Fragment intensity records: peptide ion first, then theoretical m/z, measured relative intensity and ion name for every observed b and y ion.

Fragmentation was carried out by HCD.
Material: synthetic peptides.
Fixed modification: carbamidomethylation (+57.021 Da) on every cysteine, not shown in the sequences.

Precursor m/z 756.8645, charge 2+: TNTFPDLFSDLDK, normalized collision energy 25
147.113 [1%] y1;
216.098 [35%] b2;
262.140 [2%] y2;
317.146 [37%] b3;
375.224 [2%] y3;
464.214 [10%] b4;
490.251 [2%] y4;
525.261 [15%] y9 2+;
577.283 [6%] y5;
598.795 [6%] y10 2+;
724.351 [6%] y6;
837.435 [4%] y7;
952.462 [3%] y8;
1049.515 [100%] y9;
1196.583 [14%] y10;
1297.631 [13%] y11

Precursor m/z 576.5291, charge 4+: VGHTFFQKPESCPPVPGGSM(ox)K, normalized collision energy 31
147.113 [5%] y1;
294.148 [6%] y2;
296.642 [48%] y6 2+;
381.180 [2%] y3;
395.204 [6%] b4;
420.212 [2%] b11 3+;
438.202 [3%] y4;
443.229 [4%] y9 2+;
473.556 [3%] b12 3+;
495.223 [12%] y5;
538.257 [1%] b14 3+;
542.272 [5%] b5;
586.298 [3%] b10 2+;
592.276 [100%] y6;
629.814 [12%] b11 2+;
679.808 [1%] y13 2+;
689.341 [5%] b6;
691.344 [2%] y7;
709.830 [88%] b12 2+;
758.356 [6%] b13 2+;
788.397 [2%] y8;
806.882 [2%] b14 2+;
807.884 [2%] y15 2+;
817.399 [10%] b7;
856.417 [2%] b15 2+;
945.494 [3%] b8;
1418.652 [2%] b12

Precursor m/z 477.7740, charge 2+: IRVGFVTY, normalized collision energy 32
182.081 [100%] y1;
270.192 [6%] b2;
283.129 [47%] y2;
369.261 [2%] b3;
387.237 [14%] b7 2+;
426.282 [6%] b4;
573.351 [59%] b5;
586.287 [2%] y5;
672.419 [83%] b6;
773.467 [40%] b7

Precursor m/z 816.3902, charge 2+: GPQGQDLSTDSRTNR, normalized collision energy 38
155.081 [39%] b2;
175.119 [43%] y1;
283.140 [24%] b3;
289.162 [13%] y2;
340.162 [18%] b4;
390.210 [20%] y3;
468.220 [9%] b5;
525.270 [100%] y9 2+;
582.784 [6%] y10 2+;
583.247 [16%] b6;
633.343 [68%] y5;
675.324 [16%] y12 2+;
729.334 [6%] b14 2+;
739.353 [8%] y13 2+;
787.880 [11%] y14 2+;
849.417 [5%] y7;
936.449 [8%] y8;
999.438 [15%] b10;
1049.533 [18%] y9;
1242.571 [5%] b12;
1457.661 [15%] b14

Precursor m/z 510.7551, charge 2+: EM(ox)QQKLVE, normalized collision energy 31
148.060 [100%] y1;
247.129 [50%] y2;
277.085 [15%] b2;
331.152 [5%] b5 2+;
387.694 [7%] b6 2+;
405.144 [4%] b3;
446.234 [4%] y7 2+;
488.308 [19%] y4;
533.202 [11%] b4;
616.366 [10%] y5;
661.297 [16%] b5;
744.425 [13%] y6;
774.381 [38%] b6;
873.450 [7%] b7